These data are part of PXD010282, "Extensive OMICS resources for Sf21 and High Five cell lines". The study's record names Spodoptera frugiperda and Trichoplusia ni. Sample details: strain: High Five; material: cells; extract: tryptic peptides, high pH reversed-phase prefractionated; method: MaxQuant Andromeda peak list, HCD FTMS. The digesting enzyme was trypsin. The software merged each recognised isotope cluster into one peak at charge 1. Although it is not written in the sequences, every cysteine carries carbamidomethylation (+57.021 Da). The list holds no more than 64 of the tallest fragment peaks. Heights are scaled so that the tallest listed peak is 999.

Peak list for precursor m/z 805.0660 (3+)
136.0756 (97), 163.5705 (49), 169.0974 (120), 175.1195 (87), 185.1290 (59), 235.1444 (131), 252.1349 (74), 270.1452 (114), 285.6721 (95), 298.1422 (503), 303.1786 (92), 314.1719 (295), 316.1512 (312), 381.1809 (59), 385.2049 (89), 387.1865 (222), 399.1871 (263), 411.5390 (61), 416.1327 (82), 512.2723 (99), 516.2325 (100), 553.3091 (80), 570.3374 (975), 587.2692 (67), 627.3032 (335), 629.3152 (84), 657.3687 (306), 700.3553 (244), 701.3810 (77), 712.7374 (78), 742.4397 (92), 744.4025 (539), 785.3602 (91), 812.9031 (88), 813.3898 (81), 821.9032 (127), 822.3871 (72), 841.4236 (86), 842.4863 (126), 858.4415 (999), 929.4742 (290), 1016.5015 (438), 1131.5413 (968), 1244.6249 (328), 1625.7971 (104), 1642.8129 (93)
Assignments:
175.12 y1
303.18 y2
570.34 y5
285.67 y5++
657.37 y6
744.40 y7
858.44 y8
929.47 y9
1131.54 y11
1244.62 y12
1642.81 y16
821.90 y16++
316.15 b3
387.19 b4
516.23 b5
629.32 b6
700.36 b7
553.31 y5-NH3
841.42 y8-NH3
812.90 y16-H2O++
813.39 y16-NH3++
298.14 b3-H2O
169.10 int. AP
185.13 int. LA
252.13 int. PAT-H2O
270.15 int. PAT
314.17 int. LAE
399.19 int. PATE
512.27 int. PATEL
627.30 int. PATELD
ID: DSLAELAAPATELDSANSSPGLQR
Assignment confidence: 99%
Chemical formula: C100H165N29O40
Calculated mass: 2412.1769 Da
Error: -0.3 ppm
Bonds covered: 15 of 23
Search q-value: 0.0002
Organism: Trichoplusia ni